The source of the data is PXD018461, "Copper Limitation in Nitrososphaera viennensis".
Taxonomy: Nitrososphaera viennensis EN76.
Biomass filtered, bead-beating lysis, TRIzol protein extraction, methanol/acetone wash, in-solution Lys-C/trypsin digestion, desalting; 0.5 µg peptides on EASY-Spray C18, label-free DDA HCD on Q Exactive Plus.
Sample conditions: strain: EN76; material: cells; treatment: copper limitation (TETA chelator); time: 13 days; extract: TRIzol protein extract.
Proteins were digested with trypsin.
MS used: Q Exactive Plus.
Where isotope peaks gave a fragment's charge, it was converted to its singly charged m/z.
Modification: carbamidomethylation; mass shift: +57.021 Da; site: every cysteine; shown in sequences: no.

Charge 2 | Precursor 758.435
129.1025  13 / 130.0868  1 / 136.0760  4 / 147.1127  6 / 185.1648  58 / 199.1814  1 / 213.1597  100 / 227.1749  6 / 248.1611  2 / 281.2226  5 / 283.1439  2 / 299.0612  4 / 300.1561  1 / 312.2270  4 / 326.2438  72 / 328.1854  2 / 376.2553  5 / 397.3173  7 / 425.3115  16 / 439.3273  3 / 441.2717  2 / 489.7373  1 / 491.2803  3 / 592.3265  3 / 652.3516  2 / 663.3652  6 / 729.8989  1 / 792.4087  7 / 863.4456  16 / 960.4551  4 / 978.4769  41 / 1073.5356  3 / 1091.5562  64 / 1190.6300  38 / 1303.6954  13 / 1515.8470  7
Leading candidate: VLLVLDAEATDKTK
Confidence: high, 99%
Monoisotopic mass: 1514.8556 Da; Bonds covered: 12 of 13; Taxon: Nitrososphaera viennensis
Annotation: 129.1025: y(1)-H2O; 130.0868: y(1)-NH3; 147.1127: y(1); 185.1648: a(2); 199.1814: internal LL-CO; 213.1597: b(2); 227.1749: internal LL; 248.1611: y(2); 300.1561: internal LDA; 326.2438: b(3); 328.1854: internal VLD; 376.2553: y(3); 397.3173: a(4); 425.3115: b(4); 439.3273: internal LLVL; 441.2717: internal LVLD; 489.7373: y(9)²⁺; 491.2803: y(4); 592.3265: y(5); 652.3516: y(12)²⁺; 663.3652: y(6); 792.4087: y(7); 863.4456: y(8); 960.4551: y(9)-H2O; 978.4769: y(9); 1073.5356: y(10)-H2O; 1091.5562: y(10); 1190.6300: y(11); 1303.6954: y(12)